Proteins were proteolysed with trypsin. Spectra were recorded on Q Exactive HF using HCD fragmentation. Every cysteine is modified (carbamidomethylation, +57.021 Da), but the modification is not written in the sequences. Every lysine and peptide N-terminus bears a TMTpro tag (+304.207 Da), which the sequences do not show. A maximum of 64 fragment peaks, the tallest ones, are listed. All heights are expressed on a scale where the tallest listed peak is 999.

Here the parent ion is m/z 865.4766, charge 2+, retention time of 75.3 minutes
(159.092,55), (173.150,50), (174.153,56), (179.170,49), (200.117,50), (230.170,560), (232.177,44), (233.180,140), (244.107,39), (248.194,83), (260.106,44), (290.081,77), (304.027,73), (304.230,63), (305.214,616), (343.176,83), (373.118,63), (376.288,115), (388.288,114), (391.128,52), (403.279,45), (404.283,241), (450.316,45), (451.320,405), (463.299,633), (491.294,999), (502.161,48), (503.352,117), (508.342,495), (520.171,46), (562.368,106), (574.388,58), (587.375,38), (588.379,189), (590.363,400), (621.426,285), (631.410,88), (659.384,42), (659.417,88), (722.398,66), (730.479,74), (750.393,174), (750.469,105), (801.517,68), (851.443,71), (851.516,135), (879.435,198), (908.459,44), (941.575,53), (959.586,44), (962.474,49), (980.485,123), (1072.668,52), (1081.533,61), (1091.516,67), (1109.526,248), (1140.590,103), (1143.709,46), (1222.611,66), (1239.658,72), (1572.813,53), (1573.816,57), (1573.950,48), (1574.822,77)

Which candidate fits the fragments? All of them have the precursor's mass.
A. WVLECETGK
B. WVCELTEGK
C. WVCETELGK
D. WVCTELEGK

Choose C, WVCETELGK. Matched b and y ions per candidate: 7 for A, 10 for B, 14 for C and 11 for D.

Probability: 99%
Assignments:
y1: 451.32
y2: 508.34
y3: 621.43
y4: 750.47
y5: 851.52
y7: 1140.59
y8: 1239.66
b1: 491.29
b2: 590.36
b3: 750.39
b4: 879.44
b5: 980.49
b6: 1109.53
b7: 1222.61
b5-H2O: 962.47
b6-H2O: 1091.52
a1: 463.30
a2: 562.37
a3: 722.40
a4: 851.44
a6: 1081.53
VC internal: 260.11
CE internal: 290.08
CET-H2O internal: 373.12
CET internal: 391.13
CETE internal: 520.17
W immonium: 159.09
cleaved tag: 305.21
Another precursor seems to contribute: VVAGVASALAHK, charge 2, m/z 866.04; its peaks: b2 503.35, b3 574.39, y2 588.38, b4 631.41, y3 659.42, b5 730.48, b6 801.52, b8 959.59, b9 1072.67, b10 1143.71